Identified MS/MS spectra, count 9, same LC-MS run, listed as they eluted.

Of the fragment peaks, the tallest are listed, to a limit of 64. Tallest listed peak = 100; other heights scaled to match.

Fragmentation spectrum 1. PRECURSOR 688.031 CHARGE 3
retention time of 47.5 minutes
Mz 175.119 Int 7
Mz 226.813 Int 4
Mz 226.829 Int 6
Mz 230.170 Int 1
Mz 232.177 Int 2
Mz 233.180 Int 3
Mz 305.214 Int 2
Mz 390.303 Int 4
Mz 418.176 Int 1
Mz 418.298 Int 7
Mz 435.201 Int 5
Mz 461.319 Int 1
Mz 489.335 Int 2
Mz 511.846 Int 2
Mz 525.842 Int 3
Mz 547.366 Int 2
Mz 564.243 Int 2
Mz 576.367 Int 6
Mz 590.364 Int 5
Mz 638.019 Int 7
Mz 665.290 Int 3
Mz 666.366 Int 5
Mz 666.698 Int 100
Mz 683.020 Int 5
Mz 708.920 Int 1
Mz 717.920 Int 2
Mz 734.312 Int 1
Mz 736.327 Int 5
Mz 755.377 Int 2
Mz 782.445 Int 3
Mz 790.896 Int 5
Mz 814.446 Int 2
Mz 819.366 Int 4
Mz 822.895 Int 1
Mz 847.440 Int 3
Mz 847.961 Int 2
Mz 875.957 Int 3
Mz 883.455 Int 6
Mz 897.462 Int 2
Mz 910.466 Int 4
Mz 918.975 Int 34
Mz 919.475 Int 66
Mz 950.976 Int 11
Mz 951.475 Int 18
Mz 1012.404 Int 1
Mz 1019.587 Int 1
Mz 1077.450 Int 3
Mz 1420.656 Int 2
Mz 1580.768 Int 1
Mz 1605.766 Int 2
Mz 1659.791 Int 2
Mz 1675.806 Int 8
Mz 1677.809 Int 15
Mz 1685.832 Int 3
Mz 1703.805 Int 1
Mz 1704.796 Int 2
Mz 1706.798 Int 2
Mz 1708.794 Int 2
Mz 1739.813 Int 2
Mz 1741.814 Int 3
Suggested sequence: [TMTpro]-IAK[TMTpro]EEM[Oxidation]ATEMER (confidence 90%)
Chemical formula: C74[13C]14H150N18[15N]4O29S2 | Precursor neutral mass: 2061.071 Da
Annotated peaks: 175.119 y1; 305.214 whole tag; 390.303 a1; 418.176 y3-NH3; 418.298 b1; 435.201 y3; 461.319 b3^2; 489.335 b2; 525.842 b4^2; 564.243 y4; 590.364 b5^2; 665.290 y5; 666.698 p-CH4SO^3; 736.327 y6; 790.896 y11-CH4SO^2; 814.446 b9^2; 819.366 y7-CH4SO; 822.895 y11^2; 1012.404 y8; 1077.450 y9-CH4SO

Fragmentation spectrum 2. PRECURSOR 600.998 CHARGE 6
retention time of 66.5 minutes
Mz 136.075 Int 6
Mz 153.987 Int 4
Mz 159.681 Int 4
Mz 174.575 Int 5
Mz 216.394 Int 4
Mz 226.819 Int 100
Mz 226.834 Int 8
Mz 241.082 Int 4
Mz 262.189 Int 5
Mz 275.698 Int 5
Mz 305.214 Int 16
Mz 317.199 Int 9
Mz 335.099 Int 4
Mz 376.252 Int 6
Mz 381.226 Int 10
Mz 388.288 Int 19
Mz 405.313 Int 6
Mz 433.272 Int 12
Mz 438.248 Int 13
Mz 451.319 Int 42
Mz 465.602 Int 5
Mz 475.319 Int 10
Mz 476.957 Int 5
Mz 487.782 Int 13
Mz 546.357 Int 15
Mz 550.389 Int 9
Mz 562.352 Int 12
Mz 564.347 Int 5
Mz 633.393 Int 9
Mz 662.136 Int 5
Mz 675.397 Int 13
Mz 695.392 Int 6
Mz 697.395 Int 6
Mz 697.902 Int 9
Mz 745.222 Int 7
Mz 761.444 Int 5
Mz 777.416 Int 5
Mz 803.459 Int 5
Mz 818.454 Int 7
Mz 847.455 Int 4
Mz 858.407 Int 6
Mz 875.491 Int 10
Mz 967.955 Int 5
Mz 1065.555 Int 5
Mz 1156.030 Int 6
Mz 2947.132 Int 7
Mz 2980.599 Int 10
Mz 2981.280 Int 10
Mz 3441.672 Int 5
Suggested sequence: [TMTpro]-QLEQEQMK[TMTpro]QDVPSFRPGDTVEVK[TMTpro] (confidence 90%)
Chemical formula: C139[13C]21H261N35[15N]6O49S | Precursor neutral mass: 3599.944 Da
Annotated peaks: 275.698 y2^2; 305.214 whole tag; 433.272 b1; 451.319 y1; 546.357 b2; 550.389 y2; 675.397 b3; 803.459 b4; 818.454 y12^2

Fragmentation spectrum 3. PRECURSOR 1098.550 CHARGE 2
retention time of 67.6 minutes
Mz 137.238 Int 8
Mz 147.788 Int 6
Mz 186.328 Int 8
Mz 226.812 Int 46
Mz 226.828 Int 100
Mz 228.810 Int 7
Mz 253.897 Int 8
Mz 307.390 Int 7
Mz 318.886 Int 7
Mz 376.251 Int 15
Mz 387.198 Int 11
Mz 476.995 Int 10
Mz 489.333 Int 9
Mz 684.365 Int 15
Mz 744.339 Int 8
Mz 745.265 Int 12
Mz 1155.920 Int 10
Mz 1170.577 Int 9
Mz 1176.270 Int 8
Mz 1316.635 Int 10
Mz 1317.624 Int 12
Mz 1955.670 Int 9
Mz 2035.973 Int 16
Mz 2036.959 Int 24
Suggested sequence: [TMTpro]-ALFEDSAMSQQPTVPDR (confidence 90%)
Chemical formula: C88[13C]7H151N23[15N]2O32S | Precursor neutral mass: 2195.085 Da
Annotated peaks: 376.251 b1; 387.198 y3; 489.333 b2; 684.365 y6; 1316.635 y12

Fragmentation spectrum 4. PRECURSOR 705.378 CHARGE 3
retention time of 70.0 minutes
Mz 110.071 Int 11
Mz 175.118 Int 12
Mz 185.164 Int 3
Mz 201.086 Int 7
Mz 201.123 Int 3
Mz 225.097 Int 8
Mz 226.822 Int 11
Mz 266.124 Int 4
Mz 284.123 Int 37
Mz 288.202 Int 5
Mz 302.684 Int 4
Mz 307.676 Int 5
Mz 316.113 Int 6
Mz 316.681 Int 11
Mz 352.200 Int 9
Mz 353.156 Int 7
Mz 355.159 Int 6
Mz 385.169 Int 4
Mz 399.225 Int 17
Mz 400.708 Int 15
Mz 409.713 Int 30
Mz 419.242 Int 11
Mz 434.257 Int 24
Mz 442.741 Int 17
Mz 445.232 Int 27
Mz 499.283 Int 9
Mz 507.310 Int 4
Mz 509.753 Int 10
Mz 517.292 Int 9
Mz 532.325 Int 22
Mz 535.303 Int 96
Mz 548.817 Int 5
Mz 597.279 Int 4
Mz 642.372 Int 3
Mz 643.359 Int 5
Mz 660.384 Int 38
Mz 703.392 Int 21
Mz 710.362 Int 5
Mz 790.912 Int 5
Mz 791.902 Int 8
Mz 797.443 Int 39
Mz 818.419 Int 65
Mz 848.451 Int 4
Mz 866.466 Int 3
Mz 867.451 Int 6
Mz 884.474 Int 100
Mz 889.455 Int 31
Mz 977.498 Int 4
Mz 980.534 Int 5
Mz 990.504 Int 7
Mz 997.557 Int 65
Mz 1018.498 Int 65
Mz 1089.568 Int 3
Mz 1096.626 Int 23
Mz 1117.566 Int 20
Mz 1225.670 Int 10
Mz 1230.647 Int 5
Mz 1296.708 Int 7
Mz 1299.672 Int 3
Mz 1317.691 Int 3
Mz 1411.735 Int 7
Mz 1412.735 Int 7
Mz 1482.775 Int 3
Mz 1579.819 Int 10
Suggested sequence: [TMTpro]-ETPADAEVISHQLMLR (confidence 99%)
Chemical formula: C85[13C]7H153N23[15N]2O29S | Precursor neutral mass: 2113.112 Da
Annotated peaks: 110.071 imm. H; 175.118 y1; 201.086 int(AE); 201.123 int(IS); 225.097 int(SH); 266.124 int(HQ); 284.123 int(PAD); 288.202 y2; 316.113 int(DAE); 353.156 int(SHQ); 355.159 int(PADA); 385.169 int(TPAD); 399.225 y6^2; 419.242 y3; 434.257 b1; 442.741 y7^2; 499.283 y8^2; 507.310 a2; 517.292 b2-H2O; 532.325 y4; 535.303 b2; 548.817 y9^2; 643.359 y5-NH3; 660.384 y5; 703.392 b4; 791.902 b12^2; 797.443 y6; 818.419 b5; 848.451 b13^2; 866.466 y7-H2O; 867.451 y7-NH3; 884.474 y7; 889.455 b6; 980.534 y8-NH3; 990.504 a7; 997.557 y8; 1018.498 b7; 1089.568 a8; 1096.626 y9; 1117.566 b8; 1225.670 y10; 1230.647 b9; 1296.708 y11; 1299.672 b10-H2O; 1317.691 b10; 1411.735 y12; 1412.735 y12 13C; 1482.775 y13; 1579.819 y14

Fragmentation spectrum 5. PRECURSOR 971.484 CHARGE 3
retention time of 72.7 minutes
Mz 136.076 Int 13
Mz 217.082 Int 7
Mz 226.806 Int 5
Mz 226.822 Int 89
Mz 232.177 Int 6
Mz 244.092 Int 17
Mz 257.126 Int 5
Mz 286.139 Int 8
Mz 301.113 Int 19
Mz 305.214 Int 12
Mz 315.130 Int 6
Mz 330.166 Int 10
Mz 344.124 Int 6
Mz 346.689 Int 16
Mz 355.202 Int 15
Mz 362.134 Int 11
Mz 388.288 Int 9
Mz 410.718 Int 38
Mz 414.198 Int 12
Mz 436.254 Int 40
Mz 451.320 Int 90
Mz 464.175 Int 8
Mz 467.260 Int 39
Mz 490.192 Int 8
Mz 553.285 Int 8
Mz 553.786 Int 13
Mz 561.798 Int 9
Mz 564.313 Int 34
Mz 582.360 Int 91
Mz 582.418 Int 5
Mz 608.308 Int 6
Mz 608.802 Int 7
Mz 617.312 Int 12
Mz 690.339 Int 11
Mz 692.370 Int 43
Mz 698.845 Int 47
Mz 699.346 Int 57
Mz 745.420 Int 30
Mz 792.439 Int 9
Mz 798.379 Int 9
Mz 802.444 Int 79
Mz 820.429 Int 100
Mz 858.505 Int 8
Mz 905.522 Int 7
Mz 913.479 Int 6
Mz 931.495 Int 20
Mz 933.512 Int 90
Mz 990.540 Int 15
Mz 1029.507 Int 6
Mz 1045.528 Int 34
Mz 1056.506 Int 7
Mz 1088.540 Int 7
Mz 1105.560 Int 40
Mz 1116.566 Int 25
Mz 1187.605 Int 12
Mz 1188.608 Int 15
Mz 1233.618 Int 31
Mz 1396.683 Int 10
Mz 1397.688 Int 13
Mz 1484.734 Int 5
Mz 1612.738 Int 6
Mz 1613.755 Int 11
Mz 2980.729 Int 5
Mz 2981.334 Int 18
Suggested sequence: [TMTpro]-MQQQLGDQYSELAANEGYMK[TMTpro] (confidence 99%)
Chemical formula: C113[13C]14H200N28[15N]4O41S2 | Precursor neutral mass: 2911.430 Da
Annotated peaks: 136.076 imm. Y; 217.082 int(SE); 244.092 int(DQ); 257.126 int(QQ); 286.139 int(LGD); 301.113 int(GDQ); 305.214 whole tag; 315.130 int(ANE); 330.166 int(SEL); 414.198 int(QLGD); 436.254 b1; 451.320 y1; 464.175 int(GDQY); 564.313 b2; 582.360 y2; 692.370 b3; 745.420 y3; 792.439 a4; 802.444 y4; 820.429 b4; 905.522 a5; 913.479 y5-H2O; 931.495 y5; 933.512 b5; 990.540 b6; 1045.528 y6; 1088.540 b7-NH3; 1105.560 b7; 1116.566 y7; 1187.605 y8; 1188.608 y8 13C; 1233.618 b8; 1396.683 b9; 1397.688 b9 13C

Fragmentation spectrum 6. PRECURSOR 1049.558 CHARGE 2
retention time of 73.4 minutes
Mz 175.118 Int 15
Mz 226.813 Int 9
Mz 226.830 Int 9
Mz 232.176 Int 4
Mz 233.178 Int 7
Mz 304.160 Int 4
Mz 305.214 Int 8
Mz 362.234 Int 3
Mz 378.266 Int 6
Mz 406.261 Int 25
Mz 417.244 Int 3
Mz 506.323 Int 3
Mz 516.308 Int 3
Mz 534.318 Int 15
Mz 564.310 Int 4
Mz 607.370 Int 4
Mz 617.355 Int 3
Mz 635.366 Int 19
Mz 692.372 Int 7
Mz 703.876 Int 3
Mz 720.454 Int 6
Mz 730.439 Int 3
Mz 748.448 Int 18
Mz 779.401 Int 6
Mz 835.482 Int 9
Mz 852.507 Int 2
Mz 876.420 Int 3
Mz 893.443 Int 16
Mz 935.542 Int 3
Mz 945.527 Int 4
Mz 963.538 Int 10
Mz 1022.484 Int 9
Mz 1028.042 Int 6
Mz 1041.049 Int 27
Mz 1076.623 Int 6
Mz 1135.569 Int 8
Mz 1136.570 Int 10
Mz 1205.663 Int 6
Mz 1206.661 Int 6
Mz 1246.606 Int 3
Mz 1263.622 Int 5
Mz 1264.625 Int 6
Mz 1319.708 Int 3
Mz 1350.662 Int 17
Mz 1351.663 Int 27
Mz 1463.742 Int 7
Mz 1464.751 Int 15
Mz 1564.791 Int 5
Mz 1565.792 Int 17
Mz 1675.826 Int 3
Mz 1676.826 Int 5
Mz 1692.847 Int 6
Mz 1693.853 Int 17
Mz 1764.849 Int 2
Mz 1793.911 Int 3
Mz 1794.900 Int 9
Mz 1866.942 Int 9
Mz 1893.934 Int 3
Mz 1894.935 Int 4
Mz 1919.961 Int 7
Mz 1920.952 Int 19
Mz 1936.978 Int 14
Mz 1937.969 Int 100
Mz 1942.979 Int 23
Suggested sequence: [TMTpro]-TQTLSQLENSGAFIER (confidence 99%)
Chemical formula: C84[13C]7H149N23[15N]2O31 | Precursor neutral mass: 2097.101 Da
Annotated peaks: 175.118 y1; 304.160 y2; 305.214 whole tag; 378.266 a1; 406.261 b1; 417.244 y3; 506.323 a2; 516.308 b2-H2O; 534.318 b2; 564.310 y4; 607.370 a3; 617.355 b3-H2O; 635.366 b3; 692.372 y6; 720.454 a4; 730.439 b4-H2O; 748.448 b4; 779.401 y7; 835.482 b5; 876.420 y8-NH3; 893.443 y8; 935.542 a6; 945.527 b6-H2O; 963.538 b6; 1022.484 y9; 1041.049 p-NH3^2; 1076.623 b7; 1135.569 y10; 1136.570 y10 13C; 1205.663 b8; 1206.661 b8 13C; 1246.606 y11-NH3; 1263.622 y11; 1264.625 y11 13C; 1319.708 b9; 1350.662 y12; 1351.663 y12 13C; 1564.791 y14; 1675.826 y15-NH3; 1676.826 y15-NH3 13C; 1692.847 y15

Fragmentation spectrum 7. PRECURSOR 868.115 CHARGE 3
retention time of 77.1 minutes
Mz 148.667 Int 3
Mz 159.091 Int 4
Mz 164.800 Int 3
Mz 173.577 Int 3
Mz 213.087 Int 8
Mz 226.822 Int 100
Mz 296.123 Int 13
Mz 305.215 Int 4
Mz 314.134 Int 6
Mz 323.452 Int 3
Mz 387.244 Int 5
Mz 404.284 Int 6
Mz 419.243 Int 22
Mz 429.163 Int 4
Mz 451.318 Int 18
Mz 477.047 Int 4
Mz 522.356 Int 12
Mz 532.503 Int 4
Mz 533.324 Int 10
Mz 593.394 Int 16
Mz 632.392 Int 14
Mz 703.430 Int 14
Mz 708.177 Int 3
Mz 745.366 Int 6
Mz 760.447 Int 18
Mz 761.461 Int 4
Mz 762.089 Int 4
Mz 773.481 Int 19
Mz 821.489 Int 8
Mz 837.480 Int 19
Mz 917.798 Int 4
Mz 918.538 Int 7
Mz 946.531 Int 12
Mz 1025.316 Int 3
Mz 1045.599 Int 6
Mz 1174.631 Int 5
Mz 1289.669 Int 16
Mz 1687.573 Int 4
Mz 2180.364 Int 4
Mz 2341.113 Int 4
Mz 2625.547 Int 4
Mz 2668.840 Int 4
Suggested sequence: [TMTpro]-VEVAGWVEDPDTYPM[Oxidation]AAK[TMTpro] (confidence 99%)
Chemical formula: C105[13C]14H182N22[15N]4O36S | Precursor neutral mass: 2601.323 Da
Annotated peaks: 159.091 imm. W; 213.087 int(DP); 296.123 int(PDT-H2O); 305.215 whole tag; 314.134 int(PDT); 387.244 y5-CH4SO^2; 404.284 b1; 419.243 y5^2; 429.163 int(DPDT); 451.318 y1; 522.356 y2; 533.324 b2; 593.394 y3; 632.392 b3; 703.430 b4; 760.447 b5; 773.481 y5-CH4SO; 837.480 y5; 918.538 a6; 946.531 b6; 1045.599 b7; 1174.631 b8; 1289.669 b9

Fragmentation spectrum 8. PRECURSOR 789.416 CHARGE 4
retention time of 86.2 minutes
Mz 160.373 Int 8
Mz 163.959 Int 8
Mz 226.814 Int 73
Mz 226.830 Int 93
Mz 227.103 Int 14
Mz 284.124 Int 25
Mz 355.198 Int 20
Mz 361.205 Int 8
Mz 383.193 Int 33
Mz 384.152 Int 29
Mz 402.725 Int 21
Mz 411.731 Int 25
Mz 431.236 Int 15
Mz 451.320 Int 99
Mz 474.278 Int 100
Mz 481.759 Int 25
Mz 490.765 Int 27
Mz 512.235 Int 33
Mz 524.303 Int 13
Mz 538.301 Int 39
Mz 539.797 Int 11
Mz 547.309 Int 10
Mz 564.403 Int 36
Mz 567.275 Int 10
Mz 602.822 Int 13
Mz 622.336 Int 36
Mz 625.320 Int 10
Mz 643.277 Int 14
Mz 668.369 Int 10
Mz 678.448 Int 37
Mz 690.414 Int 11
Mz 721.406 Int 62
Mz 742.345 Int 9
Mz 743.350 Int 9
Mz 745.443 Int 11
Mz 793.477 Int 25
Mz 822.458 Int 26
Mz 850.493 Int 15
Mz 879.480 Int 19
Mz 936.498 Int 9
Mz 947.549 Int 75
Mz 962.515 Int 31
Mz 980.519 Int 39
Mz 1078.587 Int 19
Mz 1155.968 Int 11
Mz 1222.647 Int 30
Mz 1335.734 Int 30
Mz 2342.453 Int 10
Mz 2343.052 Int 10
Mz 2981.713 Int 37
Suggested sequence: [TMTpro]-TTDVTGTIELPEGVEMVMPGDNIK[TMTpro] (confidence 99%)
Chemical formula: C124[13C]14H230N28[15N]4O46S2 | Precursor neutral mass: 3153.635 Da
Annotated peaks: 227.103 int(PE); 284.124 int(PEG); 383.193 int(PEGV); 384.152 int(PGDN); 451.320 y1; 474.278 y6^2; 512.235 int(PEGVE); 539.797 y7^2; 564.403 y2; 622.336 b3; 643.277 int(PEGVEM); 678.448 y3; 721.406 b4; 793.477 y4; 822.458 b5; 850.493 y5; 879.480 b6; 947.549 y6; 962.515 b7-H2O; 980.519 b7; 1078.587 y7; 1222.647 b9; 1335.734 b10

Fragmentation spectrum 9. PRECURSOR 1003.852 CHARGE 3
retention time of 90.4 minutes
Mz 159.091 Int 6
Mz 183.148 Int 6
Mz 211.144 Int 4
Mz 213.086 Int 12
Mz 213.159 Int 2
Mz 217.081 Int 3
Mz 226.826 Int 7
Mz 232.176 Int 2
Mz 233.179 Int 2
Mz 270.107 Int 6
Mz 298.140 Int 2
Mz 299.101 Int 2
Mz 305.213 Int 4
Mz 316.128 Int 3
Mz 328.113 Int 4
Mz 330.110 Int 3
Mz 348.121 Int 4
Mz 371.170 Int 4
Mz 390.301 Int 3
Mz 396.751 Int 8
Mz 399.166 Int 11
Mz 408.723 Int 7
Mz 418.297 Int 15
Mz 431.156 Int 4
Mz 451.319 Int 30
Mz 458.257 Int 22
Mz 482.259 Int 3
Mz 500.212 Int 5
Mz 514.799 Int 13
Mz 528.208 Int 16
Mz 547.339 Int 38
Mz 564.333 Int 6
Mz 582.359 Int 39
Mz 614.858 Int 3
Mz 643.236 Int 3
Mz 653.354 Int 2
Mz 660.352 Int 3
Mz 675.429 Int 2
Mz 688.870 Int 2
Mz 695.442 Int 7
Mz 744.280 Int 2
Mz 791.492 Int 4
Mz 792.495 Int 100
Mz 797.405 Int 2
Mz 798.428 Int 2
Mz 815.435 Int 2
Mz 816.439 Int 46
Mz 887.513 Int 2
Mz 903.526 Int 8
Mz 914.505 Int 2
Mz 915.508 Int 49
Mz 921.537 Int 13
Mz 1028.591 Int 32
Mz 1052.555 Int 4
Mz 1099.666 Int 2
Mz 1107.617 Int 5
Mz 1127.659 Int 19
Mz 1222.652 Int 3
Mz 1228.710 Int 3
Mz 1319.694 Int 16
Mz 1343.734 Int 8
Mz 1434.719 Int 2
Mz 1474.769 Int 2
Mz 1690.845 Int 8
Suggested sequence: [TMTpro]-IEPGDVLVTDMTDPDWEPIMK[TMTpro] (confidence 99%)
Chemical formula: C122[13C]14H215N25[15N]4O42S2 | Precursor neutral mass: 3008.534 Da
Annotated peaks: 159.091 imm. W; 183.148 int(PI-CO); 211.144 int(PI); 213.086 int(DP); 213.159 int(VL); 217.081 int(TD); 270.107 int(PGD); 305.213 whole tag; 316.128 int(WE); 328.113 int(DPD); 330.110 int(TDM-H2O); 348.121 int(TDM); 390.301 a1; 396.751 y4^2; 399.166 int(PDW); 418.297 b1; 431.156 int(DWE); 451.319 y1; 482.259 int(PGDVL); 528.208 int(PDWE); 547.339 b2; 582.359 y2; 660.352 y8^2; 695.442 y3; 792.495 y4; 798.428 b5-H2O; 816.439 b5; 887.513 a6; 903.526 y5-H2O; 915.508 b6; 921.537 y5; 1028.591 b7; 1099.666 a8; 1107.617 y6; 1127.659 b8; 1222.652 y7; 1228.710 b9; 1319.694 y8; 1343.734 b10; 1434.719 y9; 1474.769 b11; 1690.845 b13

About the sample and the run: enzyme=trypsin. The mass spectrometer was Orbitrap Fusion Lumos.